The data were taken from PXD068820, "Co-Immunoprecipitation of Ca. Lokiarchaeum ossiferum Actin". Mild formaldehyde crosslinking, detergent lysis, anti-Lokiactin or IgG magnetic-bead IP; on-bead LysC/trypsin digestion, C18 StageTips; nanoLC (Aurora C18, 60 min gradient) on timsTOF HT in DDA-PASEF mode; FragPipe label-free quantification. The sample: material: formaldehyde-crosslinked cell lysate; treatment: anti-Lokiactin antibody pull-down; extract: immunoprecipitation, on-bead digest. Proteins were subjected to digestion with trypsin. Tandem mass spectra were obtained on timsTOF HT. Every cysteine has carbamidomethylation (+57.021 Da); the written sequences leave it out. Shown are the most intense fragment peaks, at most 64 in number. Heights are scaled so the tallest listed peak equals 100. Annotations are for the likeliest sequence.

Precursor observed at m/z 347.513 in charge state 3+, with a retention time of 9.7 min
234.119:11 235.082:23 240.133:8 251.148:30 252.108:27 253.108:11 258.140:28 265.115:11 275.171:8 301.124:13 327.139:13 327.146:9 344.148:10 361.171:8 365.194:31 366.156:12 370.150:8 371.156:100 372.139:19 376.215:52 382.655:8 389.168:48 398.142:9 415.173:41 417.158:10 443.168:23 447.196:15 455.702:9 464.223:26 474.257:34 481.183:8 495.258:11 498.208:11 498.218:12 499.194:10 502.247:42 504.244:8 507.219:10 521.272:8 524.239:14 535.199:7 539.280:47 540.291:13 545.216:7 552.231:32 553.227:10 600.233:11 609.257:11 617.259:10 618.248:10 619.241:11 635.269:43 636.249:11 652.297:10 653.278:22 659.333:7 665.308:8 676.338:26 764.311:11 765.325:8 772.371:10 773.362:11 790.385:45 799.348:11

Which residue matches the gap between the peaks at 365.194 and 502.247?
A gap of 137.053 fits histidine (H), residue mass 137.059.

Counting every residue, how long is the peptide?
Residue count: 8.

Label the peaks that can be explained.
376.215 y3 | 389.168 internal-HNH | 539.280 y4 | 790.385 y6 | 502.247 b4 | 415.173 internal-NHY | 474.257 a4 | 552.231 internal-HNHY | 365.194 b3 | 251.148 b2 | 258.140 y2-NH3 | 464.223 y7^2+ | 676.338 y5 | 773.362 y6-NH3 | 772.371 y6-H2O | 455.702 y7-NH3^2+ | 665.308 b5 | 275.171 y2 | 521.272 y4-H2O

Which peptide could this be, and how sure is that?
LHNHYTQK (99%)

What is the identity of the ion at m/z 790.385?
m/z 790.385 represents y6, namely the last 6 residues (NHYTQK), charge 1+.